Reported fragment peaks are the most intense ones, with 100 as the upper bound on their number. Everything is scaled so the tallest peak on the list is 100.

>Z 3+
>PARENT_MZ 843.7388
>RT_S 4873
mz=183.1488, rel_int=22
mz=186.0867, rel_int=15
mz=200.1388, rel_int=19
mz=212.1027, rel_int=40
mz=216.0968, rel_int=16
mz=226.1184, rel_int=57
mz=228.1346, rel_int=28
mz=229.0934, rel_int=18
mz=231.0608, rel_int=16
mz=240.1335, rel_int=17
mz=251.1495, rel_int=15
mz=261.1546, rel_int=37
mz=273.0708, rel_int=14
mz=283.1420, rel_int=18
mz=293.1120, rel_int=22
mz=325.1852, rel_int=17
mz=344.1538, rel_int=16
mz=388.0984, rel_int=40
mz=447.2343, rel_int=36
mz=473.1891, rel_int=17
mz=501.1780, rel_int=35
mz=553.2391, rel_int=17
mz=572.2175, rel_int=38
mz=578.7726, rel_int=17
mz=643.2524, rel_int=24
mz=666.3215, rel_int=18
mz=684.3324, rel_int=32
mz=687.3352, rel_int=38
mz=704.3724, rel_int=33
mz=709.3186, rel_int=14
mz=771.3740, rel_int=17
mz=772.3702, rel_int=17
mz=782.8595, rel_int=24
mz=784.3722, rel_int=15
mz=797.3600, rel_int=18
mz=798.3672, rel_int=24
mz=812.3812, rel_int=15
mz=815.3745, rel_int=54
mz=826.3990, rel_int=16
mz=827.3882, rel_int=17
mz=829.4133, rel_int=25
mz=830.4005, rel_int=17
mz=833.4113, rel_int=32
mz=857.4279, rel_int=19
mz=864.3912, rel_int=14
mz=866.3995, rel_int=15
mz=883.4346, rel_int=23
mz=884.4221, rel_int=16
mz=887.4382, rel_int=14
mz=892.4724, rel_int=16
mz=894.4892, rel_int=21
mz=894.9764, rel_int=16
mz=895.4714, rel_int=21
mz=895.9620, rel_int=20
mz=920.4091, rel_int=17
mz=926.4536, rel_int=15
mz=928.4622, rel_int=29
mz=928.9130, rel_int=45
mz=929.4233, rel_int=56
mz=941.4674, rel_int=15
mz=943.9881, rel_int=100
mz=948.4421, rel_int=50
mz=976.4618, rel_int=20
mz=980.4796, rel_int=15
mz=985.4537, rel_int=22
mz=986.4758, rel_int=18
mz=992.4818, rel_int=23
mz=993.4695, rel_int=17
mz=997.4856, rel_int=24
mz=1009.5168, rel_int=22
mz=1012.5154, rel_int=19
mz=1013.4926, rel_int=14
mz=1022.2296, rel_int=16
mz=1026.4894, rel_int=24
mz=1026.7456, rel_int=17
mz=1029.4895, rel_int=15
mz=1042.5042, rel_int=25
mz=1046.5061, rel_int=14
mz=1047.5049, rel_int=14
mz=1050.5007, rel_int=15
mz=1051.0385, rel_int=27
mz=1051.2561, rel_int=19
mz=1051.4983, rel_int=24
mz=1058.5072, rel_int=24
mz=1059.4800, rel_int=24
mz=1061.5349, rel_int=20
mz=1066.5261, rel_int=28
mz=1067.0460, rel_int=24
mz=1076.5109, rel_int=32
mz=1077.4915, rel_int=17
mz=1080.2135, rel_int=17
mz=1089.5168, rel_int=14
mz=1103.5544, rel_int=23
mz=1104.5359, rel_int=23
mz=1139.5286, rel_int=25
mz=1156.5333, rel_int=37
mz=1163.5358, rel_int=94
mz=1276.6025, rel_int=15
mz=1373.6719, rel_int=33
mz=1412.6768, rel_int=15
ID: AAGQQDLMINNPLSQDEGSLWNK, probability 99%
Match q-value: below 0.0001
Order taken from the database: A1-L7, G18-L20, N22-K23
Peak annotations: y2 at 261.1546, y3 at 447.2343, y6 at 704.3724, y7 at 833.4113, y8 at 948.4421, y9 at 1076.5109, y10 at 1163.5358, y11 at 1276.6025, y12 at 1373.6719, y12 2+ at 687.3352, b7 at 684.3324, b8 at 815.3745, b9 at 928.4622, b10 at 1042.5042, b11 at 1156.5333, y9-H2O at 1058.5072, y9-NH3 at 1059.4800, b6-H2O at 553.2391, b7-H2O at 666.3215, b8-H2O at 797.3600, b11-NH3 at 1139.5286, NPL internal at 325.1852

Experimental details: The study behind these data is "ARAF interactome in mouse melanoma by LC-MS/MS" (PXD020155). Sampled organism(s): Mus musculus. Conditions of this sample: strain: NRAS-mutated mouse melanoma cells; material: cultured melanoma cells; medium: HAM F-12 with 10% fetal bovine serum; extract: anti-ARAF immunoprecipitation, on-bead tryptic digest. Protein cleavage by trypsin. The measurements used Q Exactive HF-X as the mass spectrometer and HCD for fragmentation.